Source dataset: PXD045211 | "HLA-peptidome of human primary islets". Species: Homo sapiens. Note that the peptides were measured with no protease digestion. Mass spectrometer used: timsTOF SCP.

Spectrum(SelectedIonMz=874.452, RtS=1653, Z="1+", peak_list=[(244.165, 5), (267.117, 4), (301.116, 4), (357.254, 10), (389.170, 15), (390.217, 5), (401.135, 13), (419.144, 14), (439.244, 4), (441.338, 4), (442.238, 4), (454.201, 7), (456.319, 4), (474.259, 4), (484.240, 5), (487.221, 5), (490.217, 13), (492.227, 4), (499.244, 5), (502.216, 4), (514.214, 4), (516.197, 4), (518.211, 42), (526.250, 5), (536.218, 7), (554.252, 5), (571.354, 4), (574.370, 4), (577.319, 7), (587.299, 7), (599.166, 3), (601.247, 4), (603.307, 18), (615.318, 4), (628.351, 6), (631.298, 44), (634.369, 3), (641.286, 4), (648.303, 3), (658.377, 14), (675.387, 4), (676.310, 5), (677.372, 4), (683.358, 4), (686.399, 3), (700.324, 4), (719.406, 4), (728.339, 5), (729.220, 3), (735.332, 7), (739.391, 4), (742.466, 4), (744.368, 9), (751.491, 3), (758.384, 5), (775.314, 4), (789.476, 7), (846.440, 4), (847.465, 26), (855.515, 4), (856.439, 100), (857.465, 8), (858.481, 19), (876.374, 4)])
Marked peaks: y2 +PK = 244.165, y3 +L = 357.254, y4 +V = 456.319, y5 +D = 571.354, y6 +S = 658.377, b4 = 419.144, b5 +V = 518.211, b6 +L = 631.298, b7 +P = 728.339, b4-H2O = 401.135, a5 = 490.217, a6 = 603.307, precursor-H2O = 856.439, internal-SSDV = 389.170
Best candidate: ESSDVLPK [almost certain, 99%]
Modified residues: none | Theoretical neutral mass: 873.4444 Da | Explained intensity: 53% | Cleavages seen: 6 of 7 | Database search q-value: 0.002 | Protein match: Keratin, type II cytoskeletal 8 (KRT8, P05787) | Taxon: Homo sapiens